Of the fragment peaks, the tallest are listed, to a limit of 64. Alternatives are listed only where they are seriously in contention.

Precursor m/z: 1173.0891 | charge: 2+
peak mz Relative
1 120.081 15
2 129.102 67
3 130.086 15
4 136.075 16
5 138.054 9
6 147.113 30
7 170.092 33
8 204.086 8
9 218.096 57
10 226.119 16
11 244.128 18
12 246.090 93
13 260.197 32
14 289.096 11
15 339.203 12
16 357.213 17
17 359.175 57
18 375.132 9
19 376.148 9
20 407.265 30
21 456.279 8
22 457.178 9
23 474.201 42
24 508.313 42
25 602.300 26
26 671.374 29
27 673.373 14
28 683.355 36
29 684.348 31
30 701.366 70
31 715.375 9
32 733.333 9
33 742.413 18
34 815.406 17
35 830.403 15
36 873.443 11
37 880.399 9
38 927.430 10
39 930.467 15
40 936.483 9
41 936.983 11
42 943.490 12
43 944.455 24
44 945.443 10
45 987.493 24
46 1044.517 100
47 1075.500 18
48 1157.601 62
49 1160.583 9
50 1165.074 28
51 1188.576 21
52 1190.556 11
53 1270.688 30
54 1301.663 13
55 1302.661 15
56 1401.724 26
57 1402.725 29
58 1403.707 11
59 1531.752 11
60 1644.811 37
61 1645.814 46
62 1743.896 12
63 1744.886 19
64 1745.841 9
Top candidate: NMLDKVNEMIIGGGMAYTFLK
Match probability: 99%
Chemical formula: C104H169N25O30S3 | Theoretical neutral mass: 2344.1629 Da | Mass error: +0.3 ppm | Order not fixed by the main ion series: N1-M2
What each peak is:
ion	m/z
y10	1044.517
b2	246.090
b6	701.366
y1-H2O	129.102
y11	1157.601
b3	359.175
a2	218.096
y15 isotope	1645.814
y4	508.313
b4	474.201
y15	1644.811
b6-H2O	683.355
y2	260.197
y3	407.265
y12	1270.688
y1	147.113
y13 isotope	1402.725
y5	671.374
b5	602.300
y13	1401.724
b8	944.455
y9	987.493
b10	1188.576
y16 isotope	1744.886
int. DK	244.128
y6	742.413
b9	1075.500
b7	815.406
int. LDK	357.213
imm. Y	136.075
y8	930.467
b11 isotope	1302.661
y1-NH3	130.086
imm. F	120.081
a6	673.373
b11	1301.663
y16	1743.896
y17++ isotope	936.983
y7	873.443
b8-NH3	927.430
b4-NH3	457.178
y17++	936.483
int. NEM	375.132
a10	1160.583
int. LDKV	456.279

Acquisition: The origin of the sample is Homo sapiens. Sample conditions: material: ejaculated spermatozoa. The digesting enzyme was trypsin. Acquired with HCD fragmentation.